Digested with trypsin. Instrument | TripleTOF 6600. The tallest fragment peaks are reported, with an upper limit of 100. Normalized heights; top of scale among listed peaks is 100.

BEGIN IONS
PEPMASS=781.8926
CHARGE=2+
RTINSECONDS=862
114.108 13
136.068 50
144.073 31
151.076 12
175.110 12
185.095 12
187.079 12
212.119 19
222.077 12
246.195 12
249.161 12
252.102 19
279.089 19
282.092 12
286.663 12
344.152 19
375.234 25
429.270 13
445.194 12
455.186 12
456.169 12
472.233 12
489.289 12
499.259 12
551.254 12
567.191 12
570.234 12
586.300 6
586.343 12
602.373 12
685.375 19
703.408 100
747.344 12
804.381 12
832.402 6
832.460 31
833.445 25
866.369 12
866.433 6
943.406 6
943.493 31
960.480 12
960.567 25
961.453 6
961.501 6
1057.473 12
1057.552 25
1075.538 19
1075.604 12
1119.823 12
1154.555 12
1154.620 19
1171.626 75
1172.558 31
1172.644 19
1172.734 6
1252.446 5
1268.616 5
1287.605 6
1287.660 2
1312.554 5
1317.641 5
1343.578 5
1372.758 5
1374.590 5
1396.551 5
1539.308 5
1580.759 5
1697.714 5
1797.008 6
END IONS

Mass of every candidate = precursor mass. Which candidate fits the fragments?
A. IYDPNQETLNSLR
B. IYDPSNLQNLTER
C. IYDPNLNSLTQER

Candidate A. Tally of matched b and y ions: 9 for A, 2 for B and 3 for C.

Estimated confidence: very high, 99%
Fragment assignments: 375.234: y(3), 489.289: y(4), 602.373: y(5), 703.408: y(6), 832.460: y(7), 960.480: y(8), 1171.626: y(10), 586.300: y(10)^2+, 961.453: b(8), 472.233: y(4)-NH3, 685.375: y(6)-H2O, 943.493: y(8)-NH3, 1057.552: y(9)-NH3, 1154.555: y(10)-NH3, 1268.616: y(11)-H2O, 943.406: b(8)-H2O, 1057.473: b(9)-NH3, 249.161: a(2), 455.186: DPNQ internal, 1172.644: y(10) isotope